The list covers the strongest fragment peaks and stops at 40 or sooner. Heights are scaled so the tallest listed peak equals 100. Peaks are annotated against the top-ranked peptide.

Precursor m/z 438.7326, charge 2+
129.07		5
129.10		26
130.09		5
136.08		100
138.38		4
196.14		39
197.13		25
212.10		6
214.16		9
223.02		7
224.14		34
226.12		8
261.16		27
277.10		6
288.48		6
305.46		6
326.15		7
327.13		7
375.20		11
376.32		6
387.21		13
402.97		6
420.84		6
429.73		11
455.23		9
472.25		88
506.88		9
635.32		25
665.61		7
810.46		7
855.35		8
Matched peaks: 261.16 = y(2), 375.20 = y(3), 472.25 = y(4), 635.32 = y(5), 129.10 = y(1)-H2O, 130.09 = y(1)-NH3, 455.23 = y(4)-NH3, 224.14 = b(2)-H2O, 387.21 = b(3)-H2O, 214.16 = a(2), 429.73 = precursor-H2O++, 212.10 = internal-PN, 326.15 = internal-PNN, 136.08 = imm(Y)
Possible sequences:
* QLYPNNK | firm
Chemical formula: C39H61N11O12 | Theoretical neutral mass: 875.4501 Da | Precursor error: +0.6 ppm | Matched intensity: 69% | Cleavages seen: 4 of 6 | From protein: Peptidyl-prolyl cis-trans isomerase FKBP4 (FKBP4, Q02790) | Species: Homo sapiens | Order not shown by the fragments: Q1-L2, N6-K7

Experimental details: Sample origin: Homo sapiens. Acquired with HCD fragmentation.